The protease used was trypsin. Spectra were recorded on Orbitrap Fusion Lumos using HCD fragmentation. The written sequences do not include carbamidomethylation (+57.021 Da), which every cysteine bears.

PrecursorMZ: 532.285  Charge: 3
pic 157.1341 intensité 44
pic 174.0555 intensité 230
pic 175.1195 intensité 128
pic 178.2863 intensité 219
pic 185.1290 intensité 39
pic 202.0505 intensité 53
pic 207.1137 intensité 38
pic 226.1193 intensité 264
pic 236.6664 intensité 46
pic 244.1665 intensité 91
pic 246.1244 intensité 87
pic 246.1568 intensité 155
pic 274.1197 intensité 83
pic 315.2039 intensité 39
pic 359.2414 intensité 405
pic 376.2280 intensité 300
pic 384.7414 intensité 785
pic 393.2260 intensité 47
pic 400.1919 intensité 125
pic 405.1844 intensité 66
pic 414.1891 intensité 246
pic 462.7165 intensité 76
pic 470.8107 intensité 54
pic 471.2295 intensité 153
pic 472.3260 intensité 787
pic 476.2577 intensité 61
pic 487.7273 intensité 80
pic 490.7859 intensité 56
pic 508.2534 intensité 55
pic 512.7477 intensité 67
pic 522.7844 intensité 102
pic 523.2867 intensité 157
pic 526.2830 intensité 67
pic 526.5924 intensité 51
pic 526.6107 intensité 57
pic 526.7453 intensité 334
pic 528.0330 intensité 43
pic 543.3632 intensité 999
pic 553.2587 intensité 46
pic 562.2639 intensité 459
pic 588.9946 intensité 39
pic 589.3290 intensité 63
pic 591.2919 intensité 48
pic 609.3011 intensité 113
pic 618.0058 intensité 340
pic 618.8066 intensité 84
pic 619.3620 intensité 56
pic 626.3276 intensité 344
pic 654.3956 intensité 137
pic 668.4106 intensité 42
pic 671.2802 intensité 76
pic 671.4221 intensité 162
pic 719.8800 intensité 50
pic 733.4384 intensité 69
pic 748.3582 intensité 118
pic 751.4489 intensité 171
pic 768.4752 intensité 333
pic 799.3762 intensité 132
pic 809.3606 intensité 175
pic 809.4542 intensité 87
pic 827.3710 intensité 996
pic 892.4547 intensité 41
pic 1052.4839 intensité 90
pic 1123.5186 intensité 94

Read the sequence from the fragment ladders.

Precursor m/z 532.285 at 3+ works out to 1593.833 Da neutral mass.

From a start of water plus a proton (19.018), the y ions read from the C-terminal end:
y1 175.1195: +156.1017 = R
y2 246.1568: +71.0373 = A
y3 359.2414: +113.0846 = L/I
y4 472.3260: +113.0846 = L/I
y5 543.3632: +71.0372 = A
y6 671.4221: +128.0589 = Q
y7 768.4752: +97.0531 = P
Remainder from the last y ion to MH+: 826.37 = an unassigned stretch

b series | from N-terminus | start H+ (1.007):
b(n) 393.2260: +392.2187 = an unassigned stretch
b(n) 508.2534: +115.0274 = D
b(n) 609.3011: +101.0477 = T
b(n) 827.3710: +218.0699 = a mass that would fit A + M(+15.99), or M + S
b(n) 1052.4839: +225.1129 = a mass that would fit P + Q
b(n) 1123.5186: +71.0347 = A

From these steps alone: [392.2187]DT[218.0699]PQALLAR. Leu and Ile weigh the same, so both are written L.

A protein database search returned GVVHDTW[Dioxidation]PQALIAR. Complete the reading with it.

- GVVH: calculated 392.217, observed 392.2187
- W[Dioxidation]: calculated 218.069, observed 218.0699
Whole peptide: calculated 1593.826 Da, measured 1593.833.

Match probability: 0.90
Assigned peaks:
157.1341,internal AL-CO
175.1195,y1
185.1290,internal AL
226.1193,internal PQ
236.6664,y4++
246.1568,y2
359.2414,y3
376.2280,y7-NH3++
384.7414,y7++
393.2260,b4
405.1844,b7-H2O++
414.1891,b7++
462.7165,b8++
472.3260,y4
508.2534,b5
526.2830,precursor-H2O+++
526.6107,precursor-NH3+++
526.7453,b9++
543.3632,y5
553.2587,b10-H2O++
562.2639,b10++
591.2919,b6-H2O
609.3011,b6
618.8066,b11++
654.3956,y6-NH3
671.4221,y6
719.8800,y12++
751.4489,y7-NH3
768.4752,y7
799.3762,a7
809.3606,b7-H2O
827.3710,b7
1052.4839,b9
1123.5186,b10